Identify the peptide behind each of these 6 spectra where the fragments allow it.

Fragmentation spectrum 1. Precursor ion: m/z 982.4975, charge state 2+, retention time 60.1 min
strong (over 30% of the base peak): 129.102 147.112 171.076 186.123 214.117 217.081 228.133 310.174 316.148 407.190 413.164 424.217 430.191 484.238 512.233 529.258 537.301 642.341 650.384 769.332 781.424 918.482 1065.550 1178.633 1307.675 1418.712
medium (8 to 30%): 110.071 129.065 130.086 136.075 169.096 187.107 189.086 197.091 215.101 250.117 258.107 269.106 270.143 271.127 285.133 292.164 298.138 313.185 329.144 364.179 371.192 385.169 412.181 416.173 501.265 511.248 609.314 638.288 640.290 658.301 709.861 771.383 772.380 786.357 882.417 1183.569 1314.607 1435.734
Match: TDVNVQELFHMLLNYK (confident)
Calculated monoisotopic mass: 1962.9873 Da
Explained intensity: 84%
Protein match: GTP-binding protein Di-Ras3 (DIRAS3, O95661)
Fragment annotation: 110.07 [imm. H] | 129.10 [y(1)-H2O] | 130.09 [y(1)-NH3] | 136.08 [imm. Y] | 147.11 [y(1)] | 186.12 [int. VN-CO] | 187.11 [int. DV-CO] | 189.09 [a(2)] | 214.12 [int. VN] | 215.10 [int. DV] | 217.08 [b(2)] | 228.13 [int. VQ] | 258.11 [int. QE] | 269.11 [int. HM] | 285.13 [int. FH] | 292.16 [y(2)-H2O] | 298.14 [b(3)-H2O] | 310.17 [y(2)] | 313.19 [int. VNV] | 316.15 [b(3)] | 329.14 [int. DVN] | 371.19 [int. QEL] | 407.19 [y(3)-NH3] | 412.18 [b(4)-H2O] | 413.16 [b(4)-NH3] | 416.17 [int. FHM] | 424.22 [y(3)] | 430.19 [b(4)] | 501.27 [a(5)] | 511.25 [b(5)-H2O] | 512.23 [b(5)-NH3] | 529.26 [b(5)] | 537.30 [y(4)] | 640.29 [b(6)-NH3] | 650.38 [y(5)] | 709.86 [y(11)-NH3 2+] | 769.33 [b(7)-NH3] | 781.42 [y(6)] | 786.36 [b(7)] | 882.42 [b(8)-NH3] | 918.48 [y(7)] | 1065.55 [y(8)] | 1178.63 [y(9)] | 1183.57 [b(10)] | 1307.68 [y(10)] | 1314.61 [b(11)] | 1418.71 [y(11)-NH3] | 1435.73 [y(11)]

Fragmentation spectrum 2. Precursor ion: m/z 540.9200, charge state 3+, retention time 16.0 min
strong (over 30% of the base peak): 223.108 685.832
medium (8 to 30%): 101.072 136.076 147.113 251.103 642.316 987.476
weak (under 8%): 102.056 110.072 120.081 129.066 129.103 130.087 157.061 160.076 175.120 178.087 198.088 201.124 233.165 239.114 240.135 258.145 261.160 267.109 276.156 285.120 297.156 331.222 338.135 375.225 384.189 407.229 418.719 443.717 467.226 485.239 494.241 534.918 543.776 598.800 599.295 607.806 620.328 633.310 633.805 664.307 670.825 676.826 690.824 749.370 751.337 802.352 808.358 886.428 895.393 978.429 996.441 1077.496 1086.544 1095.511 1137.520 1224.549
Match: SYSSQ(+0.98)VLFDWMTR (possible)
Fragment annotation: 120.08 [imm. F] | 136.08 [imm. Y] | 175.12 [y(1)] | 223.11 [a(2)] | 233.17 [int. LF-CO] | 251.10 [b(2)] | 261.16 [int. LF] | 338.14 [b(3)] | 534.92 [precursor-H2O 3+] | 598.80 [y(9) 2+] | 633.31 [y(10)-H2O 2+] | 633.81 [y(10)-NH3 2+] | 642.32 [y(10) 2+] | 676.83 [y(11)-H2O 2+] | 685.83 [y(11) 2+]

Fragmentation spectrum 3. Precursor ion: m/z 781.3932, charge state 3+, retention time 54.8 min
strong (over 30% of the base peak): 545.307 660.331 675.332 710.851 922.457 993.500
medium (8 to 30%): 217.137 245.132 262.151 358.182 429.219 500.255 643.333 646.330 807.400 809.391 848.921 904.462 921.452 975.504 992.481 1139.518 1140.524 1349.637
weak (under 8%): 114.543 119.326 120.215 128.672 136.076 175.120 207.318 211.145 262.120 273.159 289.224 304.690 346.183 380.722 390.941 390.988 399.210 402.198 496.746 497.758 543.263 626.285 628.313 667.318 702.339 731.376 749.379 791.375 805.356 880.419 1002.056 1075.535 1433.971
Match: MLTATQYIAPLM(+15.99)ANFDPSVSR (confident)
Calculated monoisotopic mass: 2341.1446 Da
Explained intensity: 90%
Protein match: Plexin domain-containing protein 2 (PLXDC2, Q6UX71)
Fragment annotation: 136.08 [imm. Y] | 175.12 [y(1)] | 211.15 [int. PL] | 217.14 [a(2)] | 245.13 [b(2)] | 262.12 [int. NF] | 262.15 [y(2)] | 273.16 [y(5) 2+] | 346.18 [b(3)] | 358.18 [int. PLM(+15.99)] | 399.21 [b(4)-H2O] | 402.20 [int. TATQ] | 429.22 [int. APLM(+15.99)] | 496.75 [y(9) 2+] | 500.26 [b(5)-H2O] | 543.26 [int. PLM(+15.99)AN] | 545.31 [y(5)] | 628.31 [b(6)-H2O] | 643.33 [y(12)-CH4SO 2+] | 646.33 [b(6)] | 660.33 [y(6)] | 675.33 [y(12) 2+] | 702.34 [y(13)-NH3 2+] | 710.85 [y(13) 2+] | 791.38 [b(7)-H2O] | 807.40 [y(7)] | 809.39 [b(7)] | 848.92 [y(15) 2+] | 904.46 [b(8)-H2O] | 921.45 [y(8)] | 922.46 [b(8)] | 975.50 [b(9)-H2O] | 992.48 [y(9)] | 993.50 [b(9)] | 1139.52 [y(10)] | 1140.52 [y(10) isotope] | 1349.64 [y(12)]

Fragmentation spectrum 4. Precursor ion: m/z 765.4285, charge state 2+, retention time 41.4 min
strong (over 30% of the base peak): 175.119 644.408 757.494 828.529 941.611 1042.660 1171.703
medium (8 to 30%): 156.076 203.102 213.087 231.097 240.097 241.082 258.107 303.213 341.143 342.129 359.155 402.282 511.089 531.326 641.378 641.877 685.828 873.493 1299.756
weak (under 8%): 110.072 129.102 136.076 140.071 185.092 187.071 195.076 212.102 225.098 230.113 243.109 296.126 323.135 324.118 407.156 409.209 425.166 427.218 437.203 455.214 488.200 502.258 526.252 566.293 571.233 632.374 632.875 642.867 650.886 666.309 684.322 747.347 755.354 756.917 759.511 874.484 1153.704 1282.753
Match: TEQETLALLEVKR (confident)
Calculated monoisotopic mass: 1528.8461 Da
Explained intensity: 78%
Protein match: Transmembrane protein 79 (TMEM79, Q9BSE2)
Fragment annotation: 175.12 [y(1)] | 203.10 [a(2)] | 213.09 [b(2)-H2O] | 230.11 [int. EQ-CO] | 231.10 [b(2)] | 240.10 [int. EQ-H2O] | 258.11 [int. EQ] | 303.21 [y(2)] | 341.14 [b(3)-H2O] | 342.13 [b(3)-NH3] | 359.16 [b(3)] | 402.28 [y(3)] | 488.20 [b(4)] | 531.33 [y(4)] | 571.23 [b(5)-H2O] | 641.38 [y(11)-H2O 2+] | 641.88 [y(11)-NH3 2+] | 644.41 [y(5)] | 684.32 [b(6)-H2O] | 755.35 [b(7)-H2O] | 756.92 [precursor-NH3 2+] | 757.49 [y(6)] | 828.53 [y(7)] | 941.61 [y(8)] | 1042.66 [y(9)] | 1171.70 [y(10)] | 1299.76 [y(11)]

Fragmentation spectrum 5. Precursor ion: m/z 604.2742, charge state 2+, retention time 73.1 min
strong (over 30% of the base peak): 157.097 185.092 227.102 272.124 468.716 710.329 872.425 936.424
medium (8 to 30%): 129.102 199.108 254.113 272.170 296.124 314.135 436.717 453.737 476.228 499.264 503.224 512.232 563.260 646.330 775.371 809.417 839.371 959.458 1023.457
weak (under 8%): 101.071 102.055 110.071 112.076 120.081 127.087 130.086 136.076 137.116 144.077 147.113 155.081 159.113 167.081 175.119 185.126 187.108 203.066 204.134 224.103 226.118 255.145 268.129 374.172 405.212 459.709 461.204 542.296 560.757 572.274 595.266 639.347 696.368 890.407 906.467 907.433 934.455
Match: SPSPEFSGM(+15.99)PR (confident)
Calculated monoisotopic mass: 1206.5339 Da
Explained intensity: 81%
Fragment annotation: 102.06 [imm. E] | 120.08 [imm. F] | 157.10 [a(2)] | 167.08 [b(2)-H2O] | 175.12 [y(1)] | 185.09 [b(2)] | 199.11 [int. PE-CO] | 227.10 [int. PE] | 254.11 [b(3)-H2O] | 255.15 [y(2)-NH3] | 272.12 [b(3)] | 272.17 [y(2)] | 296.12 [int. SPE-H2O] | 314.14 [int. SPE] | 374.17 [int. PEF] | 436.72 [y(8)-CH4SO 2+] | 459.71 [y(8)-H2O 2+] | 461.20 [int. SPEF] | 468.72 [y(8) 2+] | 476.23 [y(4)] | 499.26 [y(5)-CH4SO] | 503.22 [y(9)-H2O 2+] | 512.23 [y(9) 2+] | 560.76 [y(10) 2+] | 563.26 [y(5)] | 572.27 [precursor-CH4SO 2+] | 595.27 [precursor-H2O 2+] | 646.33 [y(6)-CH4SO] | 710.33 [y(6)] | 775.37 [y(7)-CH4SO] | 839.37 [y(7)] | 872.43 [y(8)-CH4SO] | 936.42 [y(8)] | 959.46 [y(9)-CH4SO] | 1023.46 [y(9)]

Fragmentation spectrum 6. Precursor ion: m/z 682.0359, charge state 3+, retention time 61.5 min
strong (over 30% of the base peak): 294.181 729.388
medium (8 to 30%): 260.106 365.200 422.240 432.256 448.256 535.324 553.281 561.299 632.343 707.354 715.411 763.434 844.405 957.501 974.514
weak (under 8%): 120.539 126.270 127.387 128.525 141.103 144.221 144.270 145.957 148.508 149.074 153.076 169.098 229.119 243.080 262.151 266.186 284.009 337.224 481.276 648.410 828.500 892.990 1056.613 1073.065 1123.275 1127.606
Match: MQPPVPGPLGLLDPAEGLSR (confident)
Calculated monoisotopic mass: 2043.0823 Da
Explained intensity: 72%
Protein match: Transmembrane protein 255B (TMEM255B, Q8WV15)
Fragment annotation: 141.10 [int. PA-CO] | 169.10 [int. PA] | 229.12 [int. LD] | 243.08 [b(2)-NH3] | 260.11 [b(2)] | 262.15 [y(2)] | 294.18 [int. PPV] | 365.20 [y(7) 2+] | 422.24 [int. QPPV] | 432.26 [y(4)] | 448.26 [int. PPVPG] | 535.32 [int. PGPLGL] | 553.28 [b(5)] | 561.30 [y(5)] | 707.35 [b(7)] | 729.39 [y(7)] | 957.50 [y(9)] | 974.51 [b(10)] | 1127.61 [y(11)]

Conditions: The sample was prepared from Homo sapiens. Peptides were produced with trypsin as the protease. The experiment used HCD for fragmentation.